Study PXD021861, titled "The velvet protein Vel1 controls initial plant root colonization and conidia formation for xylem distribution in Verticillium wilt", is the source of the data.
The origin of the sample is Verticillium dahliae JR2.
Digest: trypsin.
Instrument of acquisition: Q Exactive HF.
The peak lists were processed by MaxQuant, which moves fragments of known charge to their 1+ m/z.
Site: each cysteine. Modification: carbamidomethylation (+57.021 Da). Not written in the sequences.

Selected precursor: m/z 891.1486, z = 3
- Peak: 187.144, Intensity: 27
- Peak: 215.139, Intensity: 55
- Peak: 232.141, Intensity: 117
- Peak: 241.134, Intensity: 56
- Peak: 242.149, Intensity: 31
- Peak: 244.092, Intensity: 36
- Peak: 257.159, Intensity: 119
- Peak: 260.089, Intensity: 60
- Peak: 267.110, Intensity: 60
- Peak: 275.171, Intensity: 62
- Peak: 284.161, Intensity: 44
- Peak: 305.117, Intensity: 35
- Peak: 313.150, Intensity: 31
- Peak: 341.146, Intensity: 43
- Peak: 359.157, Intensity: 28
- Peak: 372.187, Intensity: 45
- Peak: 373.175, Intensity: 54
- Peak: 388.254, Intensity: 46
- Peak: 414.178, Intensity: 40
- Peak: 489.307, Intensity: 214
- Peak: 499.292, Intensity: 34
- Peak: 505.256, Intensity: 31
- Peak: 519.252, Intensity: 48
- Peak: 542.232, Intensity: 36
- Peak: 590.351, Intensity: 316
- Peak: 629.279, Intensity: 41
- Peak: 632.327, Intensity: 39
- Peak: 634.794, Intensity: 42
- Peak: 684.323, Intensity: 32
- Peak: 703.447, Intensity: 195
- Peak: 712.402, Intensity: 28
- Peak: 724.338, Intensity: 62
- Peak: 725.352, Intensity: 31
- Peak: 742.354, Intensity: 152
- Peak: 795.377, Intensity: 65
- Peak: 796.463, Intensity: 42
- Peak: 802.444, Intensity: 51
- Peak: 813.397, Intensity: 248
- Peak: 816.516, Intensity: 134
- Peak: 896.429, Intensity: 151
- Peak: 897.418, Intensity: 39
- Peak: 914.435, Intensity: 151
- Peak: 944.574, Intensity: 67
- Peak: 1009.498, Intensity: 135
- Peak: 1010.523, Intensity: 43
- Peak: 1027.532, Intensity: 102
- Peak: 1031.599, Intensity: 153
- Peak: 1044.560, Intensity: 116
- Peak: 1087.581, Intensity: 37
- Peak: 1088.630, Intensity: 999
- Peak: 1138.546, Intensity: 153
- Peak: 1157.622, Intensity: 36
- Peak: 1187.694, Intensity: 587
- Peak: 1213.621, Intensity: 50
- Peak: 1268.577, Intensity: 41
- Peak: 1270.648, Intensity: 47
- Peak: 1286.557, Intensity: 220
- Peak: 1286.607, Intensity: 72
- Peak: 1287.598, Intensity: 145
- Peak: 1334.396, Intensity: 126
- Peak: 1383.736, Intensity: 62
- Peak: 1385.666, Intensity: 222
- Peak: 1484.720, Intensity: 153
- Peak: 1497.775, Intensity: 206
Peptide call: EHFQSLATLSDGVVVGSQIITTLQK (prob. 0.99)
Mods: none
Elemental formula: C118H195N31O39
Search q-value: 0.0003
Protein's organism: Verticillium dahliae
Precursor neutral mass: 2670.424 Da
Explained peaks:
1088.630 y10
1187.694 y11
590.351 y5
813.397 b7
1385.666 b13
489.307 y4
703.447 y6
1484.720 b14
1031.599 y9
742.354 b6
914.435 b8
896.429 b8-H2O
1009.498 b9-H2O
816.516 y7
257.159 y2-H2O
1027.532 b9
1286.607 b12
944.574 y8
795.377 b7-H2O
275.171 y2
724.338 b6-H2O
267.110 b2
260.089 internal-SDG
215.139 internal-TL
802.444 y23+++
388.254 y3
372.187 internal-VGSQ
634.794 b12-H2O++
629.279 b5
1268.577 b12-H2O
414.178 b3
897.418 b8-NH3
542.232 b4
684.323 b13-H2O++
505.256 b9-H2O++
242.149 internal-QI
359.157 internal-SDGV
187.144 internal-TL-CO